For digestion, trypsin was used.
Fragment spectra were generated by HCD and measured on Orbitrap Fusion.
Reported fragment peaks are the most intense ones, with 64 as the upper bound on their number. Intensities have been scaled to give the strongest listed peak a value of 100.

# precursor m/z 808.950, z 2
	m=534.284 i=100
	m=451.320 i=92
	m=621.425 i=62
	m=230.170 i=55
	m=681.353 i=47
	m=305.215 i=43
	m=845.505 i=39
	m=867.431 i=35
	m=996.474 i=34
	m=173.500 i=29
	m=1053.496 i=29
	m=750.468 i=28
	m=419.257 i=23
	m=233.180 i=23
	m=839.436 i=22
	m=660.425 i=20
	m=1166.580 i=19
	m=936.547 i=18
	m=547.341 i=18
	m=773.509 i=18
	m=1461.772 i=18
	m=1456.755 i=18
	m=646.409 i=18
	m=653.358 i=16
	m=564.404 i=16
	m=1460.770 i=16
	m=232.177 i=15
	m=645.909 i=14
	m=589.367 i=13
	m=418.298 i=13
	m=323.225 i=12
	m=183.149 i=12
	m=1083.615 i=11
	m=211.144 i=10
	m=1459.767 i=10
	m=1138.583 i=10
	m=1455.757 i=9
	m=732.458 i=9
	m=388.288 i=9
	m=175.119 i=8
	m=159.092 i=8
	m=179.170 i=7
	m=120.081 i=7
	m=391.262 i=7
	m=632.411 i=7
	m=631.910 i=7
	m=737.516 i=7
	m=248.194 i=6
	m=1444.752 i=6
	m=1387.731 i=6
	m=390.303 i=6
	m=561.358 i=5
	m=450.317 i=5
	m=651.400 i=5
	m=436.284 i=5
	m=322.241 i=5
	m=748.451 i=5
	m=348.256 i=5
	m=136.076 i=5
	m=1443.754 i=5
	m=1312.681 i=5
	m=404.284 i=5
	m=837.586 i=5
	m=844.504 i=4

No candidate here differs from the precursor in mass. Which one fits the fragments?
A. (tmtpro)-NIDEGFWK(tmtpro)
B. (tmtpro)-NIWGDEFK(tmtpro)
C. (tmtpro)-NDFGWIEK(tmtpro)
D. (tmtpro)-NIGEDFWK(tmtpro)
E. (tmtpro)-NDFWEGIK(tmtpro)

E, which is (tmtpro)-NDFWEGIK(tmtpro).

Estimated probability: 0.99
Fragment assignments: {"imm F": 120.081, "imm W": 159.092, "intact tag": 305.215, "a1+": 391.262, "b1+": 419.257, "y1+": 451.320, "b2+": 534.284, "y2+": 564.404, "y3+": 621.425, "a3+": 653.358, "b3+": 681.353, "y4-H2O+": 732.458, "y4+": 750.468, "a4+": 839.436, "b4+": 867.431, "y5+": 936.547, "b5+": 996.474, "b6+": 1053.496, "y6+": 1083.615, "a7+": 1138.583, "b7+": 1166.580}